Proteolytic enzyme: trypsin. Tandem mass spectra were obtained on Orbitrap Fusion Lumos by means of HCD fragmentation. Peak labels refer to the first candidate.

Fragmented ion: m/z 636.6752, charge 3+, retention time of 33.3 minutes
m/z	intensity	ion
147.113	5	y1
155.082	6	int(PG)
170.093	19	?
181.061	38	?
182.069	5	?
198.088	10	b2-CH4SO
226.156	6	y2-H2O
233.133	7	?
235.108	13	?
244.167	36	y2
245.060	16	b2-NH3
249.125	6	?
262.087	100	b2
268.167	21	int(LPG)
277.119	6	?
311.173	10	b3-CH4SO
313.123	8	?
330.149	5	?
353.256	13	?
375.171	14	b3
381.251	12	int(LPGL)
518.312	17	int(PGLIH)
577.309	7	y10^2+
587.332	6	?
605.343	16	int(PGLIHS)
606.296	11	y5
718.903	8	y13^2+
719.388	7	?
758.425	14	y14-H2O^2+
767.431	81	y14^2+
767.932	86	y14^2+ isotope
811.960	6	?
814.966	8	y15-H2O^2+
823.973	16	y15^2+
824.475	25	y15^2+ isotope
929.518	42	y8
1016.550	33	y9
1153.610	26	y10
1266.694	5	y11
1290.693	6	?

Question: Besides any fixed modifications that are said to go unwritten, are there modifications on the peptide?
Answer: Yes, specifically oxidation on M2 and carbamidomethylation on C13.

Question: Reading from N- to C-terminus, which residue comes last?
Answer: It is lysine (K).

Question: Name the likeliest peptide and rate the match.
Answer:
* NM[Oxidation]LPGLIHSPLIC[Carbamidomethyl]TTPK (prob. 0.99)

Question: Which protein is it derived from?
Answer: Histone-lysine N-methyltransferase SETD5 (SETD5, Q9C0A6), residues 737 to 753.

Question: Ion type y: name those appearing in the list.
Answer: y1, y2, y5, y8, y9, y10, y11, y13, y14 and y15.

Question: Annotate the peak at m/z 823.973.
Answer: The annotation at m/z 823.973 is y15^2+, which stands for the last 15 residues (LPGLIHSPLICTTPK), charge 2+.